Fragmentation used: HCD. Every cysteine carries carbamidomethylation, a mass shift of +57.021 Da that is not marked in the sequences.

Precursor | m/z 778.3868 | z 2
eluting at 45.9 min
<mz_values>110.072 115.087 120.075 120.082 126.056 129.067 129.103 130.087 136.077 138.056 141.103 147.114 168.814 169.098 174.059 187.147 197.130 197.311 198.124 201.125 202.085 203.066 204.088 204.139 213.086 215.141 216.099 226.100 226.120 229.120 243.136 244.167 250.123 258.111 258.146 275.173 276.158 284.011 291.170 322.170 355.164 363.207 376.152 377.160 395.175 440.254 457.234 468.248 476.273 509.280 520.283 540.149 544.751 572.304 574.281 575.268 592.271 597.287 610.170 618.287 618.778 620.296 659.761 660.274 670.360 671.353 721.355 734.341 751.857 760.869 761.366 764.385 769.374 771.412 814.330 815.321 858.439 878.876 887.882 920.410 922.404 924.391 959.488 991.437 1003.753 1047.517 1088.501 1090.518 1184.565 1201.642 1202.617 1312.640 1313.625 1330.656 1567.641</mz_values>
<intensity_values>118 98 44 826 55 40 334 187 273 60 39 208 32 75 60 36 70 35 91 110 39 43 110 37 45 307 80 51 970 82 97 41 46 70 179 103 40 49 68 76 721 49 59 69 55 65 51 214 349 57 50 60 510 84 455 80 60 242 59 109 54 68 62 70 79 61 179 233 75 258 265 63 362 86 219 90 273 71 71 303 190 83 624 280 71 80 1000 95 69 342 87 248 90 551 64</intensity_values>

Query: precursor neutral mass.
The value is 1554.759 Da, the product of (m/z − 1.00728) and 2.

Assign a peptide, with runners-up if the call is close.
- PQELETSTGHSLEK [firm]

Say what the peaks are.
147.114 -> y1 | 276.158 -> y2 | 476.273 -> y4 | 670.360 -> y6 | 771.412 -> y7 | 858.439 -> y8 | 959.488 -> y9 | 1330.656 -> y12 | 226.120 -> b2 | 355.164 -> b3 | 468.248 -> b4 | 597.287 -> b5 | 129.103 -> y1-H2O | 130.087 -> y1-NH3 | 258.146 -> y2-H2O | 1312.640 -> y12-H2O | 1313.625 -> y12-NH3 | 721.355 -> y13-NH3++ | 575.268 -> b11-H2O++ | 198.124 -> a2 | 440.254 -> a4 | 769.374 -> prec-H2O++ | 201.125 -> SL internal | 215.141 -> EL-CO internal | 243.136 -> EL internal | 258.111 -> QE internal | 110.072 -> Imm-H

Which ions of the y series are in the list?
y1, y2, y4, y6, y7, y8, y9 and y12.

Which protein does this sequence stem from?
Leucine-rich repeat flightless-interacting protein 1 (LRRFIP1, Q32MZ4), residues 461 to 474.

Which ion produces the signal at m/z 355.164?
The peak at m/z 355.164 is assigned to b3, which represents the first 3 residues (PQE), charge 1+.